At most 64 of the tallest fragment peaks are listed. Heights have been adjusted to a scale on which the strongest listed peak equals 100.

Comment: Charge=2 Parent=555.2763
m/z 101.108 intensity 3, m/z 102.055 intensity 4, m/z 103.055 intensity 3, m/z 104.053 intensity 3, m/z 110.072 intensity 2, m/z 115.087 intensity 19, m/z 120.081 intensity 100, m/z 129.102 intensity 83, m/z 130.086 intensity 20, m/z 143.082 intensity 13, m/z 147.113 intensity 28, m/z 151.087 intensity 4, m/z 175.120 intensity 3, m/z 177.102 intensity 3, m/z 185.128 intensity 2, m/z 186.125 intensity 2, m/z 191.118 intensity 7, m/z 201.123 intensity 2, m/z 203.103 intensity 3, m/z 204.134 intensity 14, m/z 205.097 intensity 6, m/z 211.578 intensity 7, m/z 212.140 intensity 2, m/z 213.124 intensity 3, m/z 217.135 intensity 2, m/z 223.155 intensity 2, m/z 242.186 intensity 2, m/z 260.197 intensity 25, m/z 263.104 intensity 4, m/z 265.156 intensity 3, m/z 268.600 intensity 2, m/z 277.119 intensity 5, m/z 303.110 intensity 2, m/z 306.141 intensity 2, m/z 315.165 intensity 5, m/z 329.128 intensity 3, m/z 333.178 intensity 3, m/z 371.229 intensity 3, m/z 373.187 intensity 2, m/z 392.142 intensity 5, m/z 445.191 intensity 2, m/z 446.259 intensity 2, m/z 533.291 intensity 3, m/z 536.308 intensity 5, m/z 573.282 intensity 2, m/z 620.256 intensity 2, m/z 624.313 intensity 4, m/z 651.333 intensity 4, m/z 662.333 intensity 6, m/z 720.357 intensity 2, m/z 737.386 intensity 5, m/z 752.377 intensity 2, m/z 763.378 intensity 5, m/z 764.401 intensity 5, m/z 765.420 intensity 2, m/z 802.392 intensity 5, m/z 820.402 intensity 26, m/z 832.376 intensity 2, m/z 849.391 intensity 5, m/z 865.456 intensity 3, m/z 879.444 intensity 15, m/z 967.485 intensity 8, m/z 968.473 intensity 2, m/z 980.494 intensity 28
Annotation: no assignments
Candidate sequences: no confident match
Observed mass: 1108.538 Da

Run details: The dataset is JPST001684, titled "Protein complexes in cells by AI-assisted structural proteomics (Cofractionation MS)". Organism(s): Bacillus subtilis subsp. subtilis str. 168. Experimental condition: strain: 168. Protease: trypsin. The data come from Q Exactive.